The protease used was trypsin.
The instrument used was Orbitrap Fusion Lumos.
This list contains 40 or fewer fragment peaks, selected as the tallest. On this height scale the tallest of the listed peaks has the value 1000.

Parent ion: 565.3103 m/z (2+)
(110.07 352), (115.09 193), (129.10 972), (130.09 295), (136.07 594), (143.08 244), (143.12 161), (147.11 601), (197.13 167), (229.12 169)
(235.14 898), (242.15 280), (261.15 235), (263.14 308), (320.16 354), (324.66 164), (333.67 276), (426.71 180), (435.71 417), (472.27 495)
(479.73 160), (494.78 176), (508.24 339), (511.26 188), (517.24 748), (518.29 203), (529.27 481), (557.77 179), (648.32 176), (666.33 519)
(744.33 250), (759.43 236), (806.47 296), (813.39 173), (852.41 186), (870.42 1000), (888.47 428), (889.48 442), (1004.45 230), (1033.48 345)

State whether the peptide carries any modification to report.
No, there is none to report.

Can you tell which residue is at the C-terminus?
It is lysine (K).

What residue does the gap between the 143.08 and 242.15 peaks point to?
A residue mass of 99.07, that of valine (V), matches the observed gap of 99.07.

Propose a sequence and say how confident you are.
AAVEQLKENK
How sure: firm, 99%

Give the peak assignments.
147.11 [y1], 261.15 [y2], 518.29 [y4], 759.43 [y6], 888.47 [y7], 143.08 [b2], 242.15 [b3], 129.10 [y1-H2O], 130.09 [y1-NH3], 115.09 [a2], 889.48 [y7 iso1]